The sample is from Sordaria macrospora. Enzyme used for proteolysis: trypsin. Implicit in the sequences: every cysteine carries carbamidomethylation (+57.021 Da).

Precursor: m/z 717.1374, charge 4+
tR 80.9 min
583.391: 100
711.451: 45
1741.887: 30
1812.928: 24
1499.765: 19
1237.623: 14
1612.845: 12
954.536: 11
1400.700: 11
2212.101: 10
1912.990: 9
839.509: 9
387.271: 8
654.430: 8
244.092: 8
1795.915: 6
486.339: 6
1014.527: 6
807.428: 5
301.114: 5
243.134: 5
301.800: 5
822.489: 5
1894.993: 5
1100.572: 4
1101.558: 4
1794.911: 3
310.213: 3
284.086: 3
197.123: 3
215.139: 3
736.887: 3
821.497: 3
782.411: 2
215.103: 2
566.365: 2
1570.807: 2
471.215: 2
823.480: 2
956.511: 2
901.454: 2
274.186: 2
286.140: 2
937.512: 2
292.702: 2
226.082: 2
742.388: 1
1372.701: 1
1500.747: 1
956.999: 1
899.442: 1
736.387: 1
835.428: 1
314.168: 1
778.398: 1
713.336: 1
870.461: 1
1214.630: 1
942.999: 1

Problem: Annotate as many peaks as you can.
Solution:
583.391  y5
711.451  y7
1741.887  b15
1812.928  b16
1499.765  b13
1237.623  b11
1612.845  b14
954.536  y9
1400.700  b12
2212.101  b20
839.509  y8
387.271  y3
654.430  y6
244.092  internal EN
1795.915  b16-17
486.339  y4
301.114  internal DQG
243.134  b2
822.489  y8-17
1100.572  b10
1794.911  b16-18
310.213  internal PVL
215.139  a2
215.103  internal VD
566.365  y5-17
471.215  b4
956.511  b17^2+
274.186  y2
286.140  internal AVD
937.512  y9-17
226.082  internal EN-18
1372.701  a12
314.168  internal IEA
870.461  b8

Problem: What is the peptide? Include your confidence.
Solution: LENNKTGIMVHYVIEAVDQGAPVLVR (confident)

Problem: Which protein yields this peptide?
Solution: Phosphoribosylglycinamide formyltransferase (SMACR_01524, A0A8S8ZE10), residues 163 to 188.

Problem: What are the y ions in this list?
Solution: y2, y3, y4, y5, y6, y7, y8 and y9.

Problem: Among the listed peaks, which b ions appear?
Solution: b2, b4, b8, b10, b11, b12, b13, b14, b15, b16, b17 and b20.